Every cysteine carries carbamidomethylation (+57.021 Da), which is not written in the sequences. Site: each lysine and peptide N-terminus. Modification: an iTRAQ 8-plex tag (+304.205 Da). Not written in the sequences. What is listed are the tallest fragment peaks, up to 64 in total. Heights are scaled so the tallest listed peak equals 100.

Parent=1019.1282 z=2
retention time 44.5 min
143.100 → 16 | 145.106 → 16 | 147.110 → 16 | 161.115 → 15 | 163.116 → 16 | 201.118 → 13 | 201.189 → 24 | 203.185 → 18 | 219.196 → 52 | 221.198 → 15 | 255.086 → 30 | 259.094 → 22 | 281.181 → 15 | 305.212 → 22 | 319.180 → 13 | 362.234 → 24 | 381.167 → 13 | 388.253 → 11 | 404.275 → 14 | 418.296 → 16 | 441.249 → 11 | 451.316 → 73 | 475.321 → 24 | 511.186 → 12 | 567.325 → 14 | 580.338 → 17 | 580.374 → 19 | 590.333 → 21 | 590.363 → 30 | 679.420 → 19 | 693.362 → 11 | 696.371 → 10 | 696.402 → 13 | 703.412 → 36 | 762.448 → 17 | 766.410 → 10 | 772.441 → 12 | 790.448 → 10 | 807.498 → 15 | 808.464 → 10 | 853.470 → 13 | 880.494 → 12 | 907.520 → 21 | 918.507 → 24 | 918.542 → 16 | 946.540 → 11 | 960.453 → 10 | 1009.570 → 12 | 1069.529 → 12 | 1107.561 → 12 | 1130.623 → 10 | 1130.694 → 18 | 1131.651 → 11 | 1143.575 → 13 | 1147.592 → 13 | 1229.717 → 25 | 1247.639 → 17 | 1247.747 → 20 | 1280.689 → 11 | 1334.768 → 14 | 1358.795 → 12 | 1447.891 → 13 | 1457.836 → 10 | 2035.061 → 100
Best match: GLDLSQVLVEVEK, probability 99%
Mods: only the fixed ones
Chemical formula: C77[13C]14H157N21[15N]2O28
Theoretical neutral mass: 2036.1979 Da
Intensity explained: 34%
Cleavages seen: 11 of 12
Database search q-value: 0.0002
Residues whose order the peaks leave open: V7-L8
Matched peaks:
305.212 → whole tag
362.234 → b1
451.316 → y1
475.321 → b2
590.333 → b3
679.420 → y3
703.412 → b4
772.441 → b5-H2O
790.448 → b5
808.464 → y4
907.520 → y5
918.507 → b6
1130.694 → b8
1229.717 → b9
1247.747 → y8
1334.768 → y9
1358.795 → b10
1447.891 → y10
1457.836 → b11

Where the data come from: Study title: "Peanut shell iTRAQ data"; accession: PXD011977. Species sampled: Arachis hypogaea. Conditions of this sample: run type: fraction series; material: shell; extract: high-pH reversed-phase peptide fraction; itraq channels: mixed treatment conditions. Digestion: trypsin. Instrument for these spectra: TripleTOF 5600.